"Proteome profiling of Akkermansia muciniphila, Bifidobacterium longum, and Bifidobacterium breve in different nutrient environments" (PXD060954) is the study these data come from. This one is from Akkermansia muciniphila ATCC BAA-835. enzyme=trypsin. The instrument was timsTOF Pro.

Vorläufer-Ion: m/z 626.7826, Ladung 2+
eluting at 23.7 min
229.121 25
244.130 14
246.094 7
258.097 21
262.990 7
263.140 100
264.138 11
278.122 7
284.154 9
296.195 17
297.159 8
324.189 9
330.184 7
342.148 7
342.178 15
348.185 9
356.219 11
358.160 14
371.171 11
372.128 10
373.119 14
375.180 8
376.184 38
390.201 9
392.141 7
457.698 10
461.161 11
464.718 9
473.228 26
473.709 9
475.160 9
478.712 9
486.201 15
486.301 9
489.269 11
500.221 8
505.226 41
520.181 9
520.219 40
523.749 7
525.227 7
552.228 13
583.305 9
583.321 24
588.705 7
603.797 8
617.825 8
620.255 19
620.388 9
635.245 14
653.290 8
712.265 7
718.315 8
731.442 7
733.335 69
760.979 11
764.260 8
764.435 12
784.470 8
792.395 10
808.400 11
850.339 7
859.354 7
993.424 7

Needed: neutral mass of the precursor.
The neutral mass is 1251.551 Da, from (m/z − 1.00728) × 2.

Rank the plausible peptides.
1) IDFIEDPC[+57.0215]PF (0.99)

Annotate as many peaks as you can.
- y2 +PF, 263.140
- y4 +PC[+57.0215], 520.219
- y5 +D, 635.245
- b3 +IDF, 376.184
- b4 +I, 489.269
- b6 +ED, 733.335
- y7-H2O, 859.354
- internal IED, 358.160
- internal FIE, 390.201
- internal DFIE, 505.226

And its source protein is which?
Enolase C-terminal domain-containing protein (Amuc_1816, B2UN23), residues 173 to 182.